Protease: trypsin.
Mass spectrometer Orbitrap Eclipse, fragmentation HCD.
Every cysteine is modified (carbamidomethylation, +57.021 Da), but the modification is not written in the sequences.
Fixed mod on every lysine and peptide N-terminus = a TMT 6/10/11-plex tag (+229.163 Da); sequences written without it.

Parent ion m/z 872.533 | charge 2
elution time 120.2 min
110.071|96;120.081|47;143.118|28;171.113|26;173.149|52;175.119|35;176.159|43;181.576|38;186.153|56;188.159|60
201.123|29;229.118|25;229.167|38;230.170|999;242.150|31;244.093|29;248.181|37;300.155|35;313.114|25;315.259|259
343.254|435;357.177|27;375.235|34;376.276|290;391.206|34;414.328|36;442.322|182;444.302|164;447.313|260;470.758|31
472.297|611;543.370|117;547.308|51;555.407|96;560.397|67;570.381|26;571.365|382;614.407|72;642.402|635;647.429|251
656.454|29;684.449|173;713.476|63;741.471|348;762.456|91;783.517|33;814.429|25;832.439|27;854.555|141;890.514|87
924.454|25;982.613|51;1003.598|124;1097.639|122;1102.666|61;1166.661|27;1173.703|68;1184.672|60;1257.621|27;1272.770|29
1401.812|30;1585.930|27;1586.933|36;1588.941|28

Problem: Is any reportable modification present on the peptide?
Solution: Negative.

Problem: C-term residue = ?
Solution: Lysine, K.

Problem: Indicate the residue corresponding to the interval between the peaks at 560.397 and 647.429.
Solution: The spacing comes out at 87.032. That corresponds to serine (S), residue mass 87.032.

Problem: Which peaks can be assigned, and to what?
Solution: 376.276 = y(1) +K | 447.313 = y(2) +A | 560.397 = y(3) +I | 647.429 = y(4) +S | 762.456 = y(5) +D | 890.514 = y(6) +Q | 1003.598 = y(7) +L | 1102.666 = y(8) +V | 1173.703 = y(9) +A | 1272.770 = y(10) +V | 1401.812 = y(11) +E | 343.254 = b(1) +L | 472.297 = b(2) +E | 571.365 = b(3) +V | 642.402 = b(4) +A | 741.471 = b(5) +V | 854.555 = b(6) +L | 982.613 = b(7) +Q | 1097.639 = b(8) +D | 1184.672 = b(9) +S | 1166.661 = b(9)-H2O | 315.259 = a(1) | 444.302 = a(2) | 543.370 = a(3) | 614.407 = a(4) | 713.476 = a(5) | 143.118 = internal VA-CO | 171.113 = internal VA | 201.123 = internal SI | 229.118 = internal EV | 242.150 = internal LQ | 244.093 = internal QD | 300.155 = internal EVA | 357.177 = internal LQD | 230.170 = tag ion

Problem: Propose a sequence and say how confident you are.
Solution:
1) LEVAVLQDSIAK | confident, 99%

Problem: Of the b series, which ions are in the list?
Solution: b1, b2, b3, b4, b5, b6, b7, b8 and b9.

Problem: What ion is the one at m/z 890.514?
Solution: What appears at m/z 890.514 is y(6), namely the last 6 residues (QDSIAK), charge 1+.

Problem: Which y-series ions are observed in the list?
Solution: y1, y2, y3, y4, y5, y6, y7, y8, y9, y10 and y11.

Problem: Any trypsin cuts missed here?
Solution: None were missed.